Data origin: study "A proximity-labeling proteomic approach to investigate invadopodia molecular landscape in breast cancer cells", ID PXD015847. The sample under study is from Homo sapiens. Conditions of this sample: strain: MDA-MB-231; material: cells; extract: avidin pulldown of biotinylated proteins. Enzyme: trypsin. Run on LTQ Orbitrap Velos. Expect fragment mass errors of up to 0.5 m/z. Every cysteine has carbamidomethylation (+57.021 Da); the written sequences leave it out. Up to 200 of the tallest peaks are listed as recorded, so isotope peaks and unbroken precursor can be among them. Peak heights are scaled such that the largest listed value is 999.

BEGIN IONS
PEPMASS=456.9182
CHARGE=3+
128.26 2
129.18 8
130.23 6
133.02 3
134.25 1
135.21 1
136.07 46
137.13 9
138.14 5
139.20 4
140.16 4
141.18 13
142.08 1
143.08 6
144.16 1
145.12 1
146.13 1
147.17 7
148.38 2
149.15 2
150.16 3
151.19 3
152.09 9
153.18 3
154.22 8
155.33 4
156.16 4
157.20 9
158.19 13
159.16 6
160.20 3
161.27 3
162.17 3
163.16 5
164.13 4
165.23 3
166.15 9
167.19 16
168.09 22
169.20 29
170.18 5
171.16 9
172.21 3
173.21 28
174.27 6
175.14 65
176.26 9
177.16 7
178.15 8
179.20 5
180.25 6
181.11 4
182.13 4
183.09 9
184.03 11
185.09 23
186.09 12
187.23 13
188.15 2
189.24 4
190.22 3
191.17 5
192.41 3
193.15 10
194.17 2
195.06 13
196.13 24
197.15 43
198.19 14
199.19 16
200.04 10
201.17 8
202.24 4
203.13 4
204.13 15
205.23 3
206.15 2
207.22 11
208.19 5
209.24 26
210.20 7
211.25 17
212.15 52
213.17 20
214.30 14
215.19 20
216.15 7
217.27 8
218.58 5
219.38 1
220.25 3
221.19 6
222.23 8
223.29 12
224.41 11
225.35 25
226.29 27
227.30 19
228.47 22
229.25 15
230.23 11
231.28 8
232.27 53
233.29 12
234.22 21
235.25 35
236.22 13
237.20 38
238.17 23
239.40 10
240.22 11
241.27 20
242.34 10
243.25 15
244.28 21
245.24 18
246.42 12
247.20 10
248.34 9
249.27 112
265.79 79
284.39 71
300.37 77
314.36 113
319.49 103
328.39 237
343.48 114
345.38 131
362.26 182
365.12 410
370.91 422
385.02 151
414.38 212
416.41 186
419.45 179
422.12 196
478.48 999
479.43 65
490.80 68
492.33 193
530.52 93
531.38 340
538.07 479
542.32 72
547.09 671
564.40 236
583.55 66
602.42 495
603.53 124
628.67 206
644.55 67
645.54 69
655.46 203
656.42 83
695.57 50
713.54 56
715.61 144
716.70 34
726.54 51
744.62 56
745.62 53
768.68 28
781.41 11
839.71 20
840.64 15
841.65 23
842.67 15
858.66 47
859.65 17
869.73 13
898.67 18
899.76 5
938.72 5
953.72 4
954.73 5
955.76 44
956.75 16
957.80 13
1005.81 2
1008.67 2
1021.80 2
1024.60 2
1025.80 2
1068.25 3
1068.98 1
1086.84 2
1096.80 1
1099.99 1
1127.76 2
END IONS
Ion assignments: 628.67 (y5), 385.02 (y10³⁺), 328.39 (b3-H2O), 362.26 (b7-H2O²⁺ or y6-H2O²⁺), 370.91 (y6²⁺ or b7²⁺), 531.38 (y4 or b5)
Ranked matches: {"GCQGKPLPKDLR": "75%"}
Neutral mass: 1367.733 Da